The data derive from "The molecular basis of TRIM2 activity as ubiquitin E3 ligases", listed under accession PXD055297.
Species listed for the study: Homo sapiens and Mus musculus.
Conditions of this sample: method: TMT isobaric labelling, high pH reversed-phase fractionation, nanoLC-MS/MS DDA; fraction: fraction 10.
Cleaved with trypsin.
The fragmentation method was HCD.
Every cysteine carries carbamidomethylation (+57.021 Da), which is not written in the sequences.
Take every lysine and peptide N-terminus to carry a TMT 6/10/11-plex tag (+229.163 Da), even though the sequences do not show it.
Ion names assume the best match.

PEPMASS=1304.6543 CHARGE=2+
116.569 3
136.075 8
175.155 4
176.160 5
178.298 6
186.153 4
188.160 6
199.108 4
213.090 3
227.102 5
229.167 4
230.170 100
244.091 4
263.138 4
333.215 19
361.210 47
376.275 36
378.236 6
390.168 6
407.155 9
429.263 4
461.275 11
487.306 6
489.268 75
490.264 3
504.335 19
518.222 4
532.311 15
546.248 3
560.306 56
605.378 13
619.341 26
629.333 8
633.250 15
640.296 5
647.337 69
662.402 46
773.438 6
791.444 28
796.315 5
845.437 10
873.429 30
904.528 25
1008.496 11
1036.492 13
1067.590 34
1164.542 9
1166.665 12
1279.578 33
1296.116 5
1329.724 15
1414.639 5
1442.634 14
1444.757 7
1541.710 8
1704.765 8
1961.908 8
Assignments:
intact tag 230.170
b2 489.268
b4 647.337
b3 560.306
b1 361.210
y4 662.402
y1 376.275
y7 1067.590
b9 1279.578
b6 873.429
y5 791.444
a4 619.341
y6 904.528
y2 504.335
a1 333.215
a3 532.311
internal PEYQD 633.250
y9 1329.724
b10 1442.634
y3 605.378
b7 1036.492
y8 1166.665
a2 461.275
a7 1008.496
a6 845.437
b8 1164.542
internal YQD 407.155
b11 1541.710
b12 1704.765
imm Y 136.075
b4-18 629.333
y10 1444.757
y2-17 487.306
internal PEY 390.168
y5-18 773.438
internal PE 227.102
internal PEYQDY 796.315
a10 1414.639
internal PE-28 199.108
internal YV 263.138
internal PEYQ 518.222
internal QD 244.091
Possible identities:
1. MQASPEYQDYVYLEGTQK, probability 99%
PTMs: only the fixed ones; Cleavages seen: 16 of 17; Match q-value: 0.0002; Residues whose order the peaks leave open: P5-E6